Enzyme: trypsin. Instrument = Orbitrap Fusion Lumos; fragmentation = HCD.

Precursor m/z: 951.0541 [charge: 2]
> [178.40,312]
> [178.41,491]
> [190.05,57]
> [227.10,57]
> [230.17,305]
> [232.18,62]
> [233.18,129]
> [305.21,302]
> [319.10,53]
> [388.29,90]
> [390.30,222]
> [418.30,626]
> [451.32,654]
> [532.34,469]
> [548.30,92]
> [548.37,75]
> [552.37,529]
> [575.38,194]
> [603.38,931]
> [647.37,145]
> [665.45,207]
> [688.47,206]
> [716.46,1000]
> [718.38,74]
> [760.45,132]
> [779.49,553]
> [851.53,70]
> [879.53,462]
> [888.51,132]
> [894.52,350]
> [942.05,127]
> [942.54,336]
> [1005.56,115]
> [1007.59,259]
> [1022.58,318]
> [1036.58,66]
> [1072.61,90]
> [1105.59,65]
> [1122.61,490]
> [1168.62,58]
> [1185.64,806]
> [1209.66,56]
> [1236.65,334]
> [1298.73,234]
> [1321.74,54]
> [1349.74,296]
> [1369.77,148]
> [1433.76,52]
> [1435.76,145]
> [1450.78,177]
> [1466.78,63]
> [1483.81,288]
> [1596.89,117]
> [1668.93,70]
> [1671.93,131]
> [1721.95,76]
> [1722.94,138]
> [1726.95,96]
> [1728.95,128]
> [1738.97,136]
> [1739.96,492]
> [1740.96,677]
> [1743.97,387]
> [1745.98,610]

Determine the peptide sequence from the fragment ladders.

Charge 2+ and m/z 951.0541 put the neutral mass of the precursor at 1900.094 Da.

The y ions, taken from the C-terminus, build up from water plus a proton (19.018):
y1 451.32: +432.30 = K(+304.21)
y2 552.37: +101.05 = T
y3 665.45: +113.08 = L/I
y4 779.49: +114.04 = N
y5 894.52: +115.03 = possibly D
y6 1022.58: +128.06 = Q
y7 1185.64: +163.06 = Y
y8 1298.73: +113.09 = L/I
y9 1369.77: +71.04 = A
y10 1483.81: +114.04 = N
What remains between the final y ion and the whole peptide (MH+)? 417.29 = L/I with the terminal +304.21

In the b series, reading runs from the N-terminus and begins at a proton (1.007):
b1 418.30: +417.29 = L/I with the terminal +304.21
b2 532.34: +114.04 = N
b3 603.38: +71.04 = A
b4 716.46: +113.08 = L/I
b5 879.53: +163.07 = Y
b6 1007.59: +128.06 = Q
b7 1122.61: +115.02 = possibly D
b8 1236.65: +114.04 = N
b9 1349.74: +113.09 = L/I
b10 1450.78: +101.04 = T
From the last b ion to the whole peptide (MH+, less water): 432.31 = K(+304.21)

Together the steps give [TMTpro]-LNALYQ<115.02>NLTK[TMTpro], with each open stretch written as its mass. Read L as L or I.

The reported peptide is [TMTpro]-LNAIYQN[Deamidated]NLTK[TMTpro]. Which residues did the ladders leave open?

N[Deamidated] weighs 115.027, for the gap of 115.02.
Peptide mass: 1900.092 Da (calculated).

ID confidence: firm
Peak labels: 305.21 -> whole tag; 390.30 -> a(1); 418.30 -> b(1); 451.32 -> y(1); 532.34 -> b(2); 552.37 -> y(2); 575.38 -> a(3); 603.38 -> b(3); 665.45 -> y(3); 688.47 -> a(4); 716.46 -> b(4); 779.49 -> y(4); 851.53 -> a(5); 879.53 -> b(5); 894.52 -> y(5); 942.05 -> precursor-H2O^2+; 942.54 -> precursor-NH3^2+; 1005.56 -> y(6)-NH3; 1007.59 -> b(6); 1022.58 -> y(6); 1105.59 -> b(7)-NH3; 1122.61 -> b(7); 1168.62 -> y(7)-NH3; 1185.64 -> y(7); 1236.65 -> b(8); 1298.73 -> y(8); 1321.74 -> a(9); 1349.74 -> b(9); 1369.77 -> y(9); 1433.76 -> b(10)-NH3; 1450.78 -> b(10); 1466.78 -> y(10)-NH3; 1483.81 -> y(10)